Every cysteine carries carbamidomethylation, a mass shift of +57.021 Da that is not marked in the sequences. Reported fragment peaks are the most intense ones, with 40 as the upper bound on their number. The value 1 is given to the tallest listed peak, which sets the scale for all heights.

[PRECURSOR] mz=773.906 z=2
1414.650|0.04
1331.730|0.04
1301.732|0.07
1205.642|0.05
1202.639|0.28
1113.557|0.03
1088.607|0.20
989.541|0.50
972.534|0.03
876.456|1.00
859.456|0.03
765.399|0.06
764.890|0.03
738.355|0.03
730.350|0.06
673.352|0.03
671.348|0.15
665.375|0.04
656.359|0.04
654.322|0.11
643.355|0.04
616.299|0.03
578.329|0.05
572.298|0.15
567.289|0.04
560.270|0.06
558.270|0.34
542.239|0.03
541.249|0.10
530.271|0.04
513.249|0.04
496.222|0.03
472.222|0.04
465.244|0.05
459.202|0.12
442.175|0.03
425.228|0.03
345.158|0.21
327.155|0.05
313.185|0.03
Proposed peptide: NMVNVIPNSIGFNK
Match confidence: firm, 99%
Calculated monoisotopic mass: 1545.7973 Da
Intensity explained: 78%
Backbone bonds with an ion: 7 of 13
Source protein: Candidate alpha-glycosyltransferase Glycosyltransferase family 4 (Fjoh_0340, A5FN35)
Protein's organism: Flavobacterium johnsoniae
Observed mass: 1545.797 Da
Stretches of unproven order: N1-M2, P7-S9, G11-K14
Explained peaks:
* 313.185 = int VNV
* 345.158 = b3
* 442.175 = b4-17
* 459.202 = b4
* 465.244 = y4
* 530.271 = a5
* 541.249 = b5-17
* 558.270 = b5
* 578.329 = y5
* 643.355 = a6
* 654.322 = b6-17
* 671.348 = b6
* 765.399 = parent-17^2
* 876.456 = y8
* 989.541 = y9
* 1088.607 = y10
* 1202.639 = y11
* 1301.732 = y12

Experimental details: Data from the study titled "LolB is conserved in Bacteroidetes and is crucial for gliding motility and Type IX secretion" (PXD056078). Sample origin: Flavobacterium johnsoniae. The digest was prepared with trypsin. The peptides were measured on timsTOF Pro.